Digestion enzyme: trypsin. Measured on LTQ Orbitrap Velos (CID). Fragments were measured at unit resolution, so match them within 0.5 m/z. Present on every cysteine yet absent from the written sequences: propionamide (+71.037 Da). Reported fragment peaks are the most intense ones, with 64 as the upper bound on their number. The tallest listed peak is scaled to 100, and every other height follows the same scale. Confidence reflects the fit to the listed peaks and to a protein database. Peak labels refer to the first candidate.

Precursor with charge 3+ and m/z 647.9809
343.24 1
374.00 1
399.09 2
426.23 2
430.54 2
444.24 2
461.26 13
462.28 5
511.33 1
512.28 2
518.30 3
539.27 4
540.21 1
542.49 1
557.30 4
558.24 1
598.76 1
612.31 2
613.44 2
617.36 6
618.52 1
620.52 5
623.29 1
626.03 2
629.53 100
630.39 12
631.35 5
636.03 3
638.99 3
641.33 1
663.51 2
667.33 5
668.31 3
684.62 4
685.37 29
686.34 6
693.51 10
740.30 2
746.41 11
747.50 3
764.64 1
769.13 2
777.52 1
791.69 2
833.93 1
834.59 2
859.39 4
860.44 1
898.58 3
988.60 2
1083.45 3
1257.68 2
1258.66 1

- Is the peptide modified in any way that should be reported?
  None to report.

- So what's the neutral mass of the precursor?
  It is 1940.921 Da, since (m/z − 1.00728) × 3 gives that value.

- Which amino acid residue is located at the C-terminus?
  K, lysine.

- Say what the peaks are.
  y4+ 518.30
y5+ +V 617.36
y6+ +E 746.41
y7+ +L 859.39
y11+ 1257.68
y11++ 629.53
y12++ +Q 693.51
b5+ 557.30
b6+ +Q 685.37
b10+ 1083.45
y11-H2O++ 620.52
b5-H2O+ 539.27
b6-H2O+ 667.33
b5-H2O+ 13C 540.21
b5+ 13C 558.24
y5+ 13C 618.52
b6+ 13C 686.34
y6+ 13C 747.50
y7+ 13C 860.44
y11+ 13C 1258.66

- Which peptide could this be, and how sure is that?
  * EADQIQPGDELEVELEK 99%